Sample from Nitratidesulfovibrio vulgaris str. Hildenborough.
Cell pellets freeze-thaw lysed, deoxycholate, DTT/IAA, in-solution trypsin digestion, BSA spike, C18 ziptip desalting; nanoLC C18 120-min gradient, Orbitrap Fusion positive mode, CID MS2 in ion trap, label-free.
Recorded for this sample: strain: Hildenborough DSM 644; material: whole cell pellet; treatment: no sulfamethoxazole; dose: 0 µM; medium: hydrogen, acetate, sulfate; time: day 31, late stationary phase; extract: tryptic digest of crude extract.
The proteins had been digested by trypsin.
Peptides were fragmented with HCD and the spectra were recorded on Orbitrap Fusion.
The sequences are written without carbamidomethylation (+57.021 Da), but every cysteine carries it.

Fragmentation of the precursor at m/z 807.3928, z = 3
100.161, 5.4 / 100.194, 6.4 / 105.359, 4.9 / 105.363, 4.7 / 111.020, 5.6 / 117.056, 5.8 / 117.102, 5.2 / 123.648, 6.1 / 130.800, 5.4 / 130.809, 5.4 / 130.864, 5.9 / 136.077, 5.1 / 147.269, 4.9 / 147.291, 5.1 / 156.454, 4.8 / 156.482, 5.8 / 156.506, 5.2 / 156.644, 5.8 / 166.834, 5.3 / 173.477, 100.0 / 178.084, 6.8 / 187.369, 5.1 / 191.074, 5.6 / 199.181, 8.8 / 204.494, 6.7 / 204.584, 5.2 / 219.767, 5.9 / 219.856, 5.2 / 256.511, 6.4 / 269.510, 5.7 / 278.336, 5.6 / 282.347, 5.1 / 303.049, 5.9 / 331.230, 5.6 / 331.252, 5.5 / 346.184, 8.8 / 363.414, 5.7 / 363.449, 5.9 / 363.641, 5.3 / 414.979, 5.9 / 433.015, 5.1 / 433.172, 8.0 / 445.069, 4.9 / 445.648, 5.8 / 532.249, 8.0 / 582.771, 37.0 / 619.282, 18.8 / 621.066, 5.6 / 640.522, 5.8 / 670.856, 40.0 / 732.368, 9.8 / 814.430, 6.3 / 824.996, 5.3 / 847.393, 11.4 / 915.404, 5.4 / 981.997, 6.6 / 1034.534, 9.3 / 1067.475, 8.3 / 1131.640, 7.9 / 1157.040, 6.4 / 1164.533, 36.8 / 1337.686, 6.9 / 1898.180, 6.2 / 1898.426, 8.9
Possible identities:
* LIASGNVLSNDTAPGYDLSADGNR (confidence 90%)
Molecular formula: C101H162N30O39 | Explained intensity: 27% | Cleavages seen: 7 of 23 | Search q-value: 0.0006 | Protein match: Hemolysin-type calcium-binding repeat protein (DVU_1012, Q72DB7) | Organism: Nitratidesulfovibrio vulgaris | Measured neutral mass: 2419.157 Da | Residues whose order the peaks leave open: L1-A13, G15-Y16, A20-D21, G22-R24
Annotation:
* 346.184 = y3
* 532.249 = y5
* 619.282 = y6
* 732.368 = y7
* 847.393 = y8
* 1067.475 = y10
* 1164.533 = y11
* 582.771 = y11^2+
* 199.181 = a2
* 433.172 = PGYD internal
* 136.077 = imm Y